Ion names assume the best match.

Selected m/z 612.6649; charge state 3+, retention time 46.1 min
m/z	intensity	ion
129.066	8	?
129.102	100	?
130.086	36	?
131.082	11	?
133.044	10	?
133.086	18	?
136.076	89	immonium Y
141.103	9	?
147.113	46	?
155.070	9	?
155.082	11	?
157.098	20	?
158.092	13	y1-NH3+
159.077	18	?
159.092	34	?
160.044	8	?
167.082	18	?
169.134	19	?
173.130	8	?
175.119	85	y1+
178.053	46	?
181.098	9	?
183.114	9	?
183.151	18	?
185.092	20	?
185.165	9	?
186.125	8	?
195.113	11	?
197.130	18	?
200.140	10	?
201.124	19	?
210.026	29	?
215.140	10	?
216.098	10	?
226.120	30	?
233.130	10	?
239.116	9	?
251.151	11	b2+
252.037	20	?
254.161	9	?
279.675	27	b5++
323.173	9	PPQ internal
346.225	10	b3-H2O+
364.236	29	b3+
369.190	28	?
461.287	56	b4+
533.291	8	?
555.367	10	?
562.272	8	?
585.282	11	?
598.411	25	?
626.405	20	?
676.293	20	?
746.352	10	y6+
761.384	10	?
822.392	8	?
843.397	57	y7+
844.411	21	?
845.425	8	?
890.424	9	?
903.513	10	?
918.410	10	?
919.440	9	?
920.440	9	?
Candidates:
- HLLPPPPQLPSSYYAR (prob. 0.90)
Formula: C87H130N22O22
Calculated mass: 1834.9730 Da
Precursor mass error: -0.1 ppm
Explained intensity: 30%
Bond coverage: 7 of 15
Source protein: MGC80472 protein (rbm4b.S, Q6GPD7)
Location: 271-286
Species: Xenopus laevis
Precursor neutral mass: 1834.973 Da

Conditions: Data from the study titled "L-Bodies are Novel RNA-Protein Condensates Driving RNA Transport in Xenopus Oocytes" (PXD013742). The sample is from Xenopus laevis. Conditions of this sample: material: oocyte lysate, cross-linked, size-exclusion void-volume fractions; time: stage II oocyte. Proteolysis was carried out with trypsin. MS instrument: Q Exactive.